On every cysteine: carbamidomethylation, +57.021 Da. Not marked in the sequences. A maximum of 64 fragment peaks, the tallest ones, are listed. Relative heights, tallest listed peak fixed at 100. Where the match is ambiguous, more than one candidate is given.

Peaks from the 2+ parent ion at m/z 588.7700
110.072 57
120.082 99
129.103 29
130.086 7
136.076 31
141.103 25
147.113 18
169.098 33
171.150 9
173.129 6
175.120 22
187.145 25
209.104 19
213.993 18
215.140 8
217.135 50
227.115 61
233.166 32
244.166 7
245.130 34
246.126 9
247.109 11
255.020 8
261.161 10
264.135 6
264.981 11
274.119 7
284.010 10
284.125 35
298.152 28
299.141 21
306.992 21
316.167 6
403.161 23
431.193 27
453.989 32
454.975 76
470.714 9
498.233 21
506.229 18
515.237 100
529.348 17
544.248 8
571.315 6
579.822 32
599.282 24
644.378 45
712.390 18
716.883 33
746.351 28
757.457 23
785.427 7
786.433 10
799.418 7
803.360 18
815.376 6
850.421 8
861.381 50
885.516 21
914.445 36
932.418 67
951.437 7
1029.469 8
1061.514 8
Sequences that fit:
1. FPADFTAEAHA - confident, 99%
Calculated monoisotopic mass: 1175.5247 Da; Precursor error: +0.6 ppm; Explained intensity: 51%; Protein match: Hemoglobin subunit zeta (HBZ, P02008); Organism: Homo sapiens; Measured neutral mass: 1175.525 Da; Order not shown by the fragments: A7-E8
Marked peaks: 227.12 (y2), 298.15 (y3), 498.23 (y5), 599.28 (y6), 746.35 (y7), 861.38 (y8), 932.42 (y9), 1029.47 (y10), 515.24 (y10^2+), 245.13 (b2), 316.17 (b3), 431.19 (b4), 544.25 (b10^2+), 209.10 (y2-H2O), 506.23 (y10-H2O^2+), 217.14 (a2), 141.10 (int(PA-CO)), 169.10 (int(PA)), 284.13 (int(PAD)), 110.07 (immonium H), 120.08 (immonium F)

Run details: The sample was sourced from Homo sapiens. How were the ions fragmented? By HCD.